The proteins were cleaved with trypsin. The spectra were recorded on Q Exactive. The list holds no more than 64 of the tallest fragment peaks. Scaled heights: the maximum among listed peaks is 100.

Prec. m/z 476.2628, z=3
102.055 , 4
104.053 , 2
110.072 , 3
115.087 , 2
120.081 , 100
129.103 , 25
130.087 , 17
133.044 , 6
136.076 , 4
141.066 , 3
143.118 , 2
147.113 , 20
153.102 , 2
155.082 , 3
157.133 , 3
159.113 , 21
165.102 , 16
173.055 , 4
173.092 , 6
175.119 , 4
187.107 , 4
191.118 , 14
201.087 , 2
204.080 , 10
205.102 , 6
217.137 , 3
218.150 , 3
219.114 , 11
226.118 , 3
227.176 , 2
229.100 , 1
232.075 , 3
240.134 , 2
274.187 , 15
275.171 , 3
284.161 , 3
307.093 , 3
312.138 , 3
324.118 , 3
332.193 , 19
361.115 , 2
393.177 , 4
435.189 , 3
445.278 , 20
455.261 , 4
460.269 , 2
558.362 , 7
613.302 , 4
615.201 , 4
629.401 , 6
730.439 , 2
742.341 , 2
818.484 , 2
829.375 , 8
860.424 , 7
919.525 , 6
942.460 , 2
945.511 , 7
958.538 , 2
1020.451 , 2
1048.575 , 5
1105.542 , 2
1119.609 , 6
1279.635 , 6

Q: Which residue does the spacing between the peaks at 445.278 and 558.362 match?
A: Here the gap is 113.084, a match for leucine or isoleucine (L/I) with its residue mass of 113.084.

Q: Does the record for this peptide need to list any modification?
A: Modifications to report: none.

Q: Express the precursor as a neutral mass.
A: That works out to 1425.767 Da: (m/z − 1.00728) × 3.

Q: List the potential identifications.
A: NPEKPMTAIIGGAK (confidence 99%)

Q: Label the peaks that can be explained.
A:
- imm(E), 102.055
- imm(M), 104.053
- y1-H2O, 129.103
- y1-NH3, 130.087
- y1, 147.113
- y2, 218.150
- b4-H2O^2+, 226.118
- y3, 275.171
- b3-NH3, 324.118
- y4, 332.193
- y5, 445.278
- y6, 558.362
- y7, 629.401
- y8, 730.439
- y10, 958.538

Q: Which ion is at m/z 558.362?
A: The peak at m/z 558.362 is the ion y6, which here means the last 6 residues (IIGGAK), charge 1+.

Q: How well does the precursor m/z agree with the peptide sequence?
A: The deviation from the calculated m/z of 476.2623 is +1.1 ppm.

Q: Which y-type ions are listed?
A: y1, y2, y3, y4, y5, y6, y7, y8 and y10.

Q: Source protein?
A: Phosphoglycerate kinase (pgk, A0A1H9JUX3, Treponema bryantii), residues 211 to 224 (shared; other genes: 1).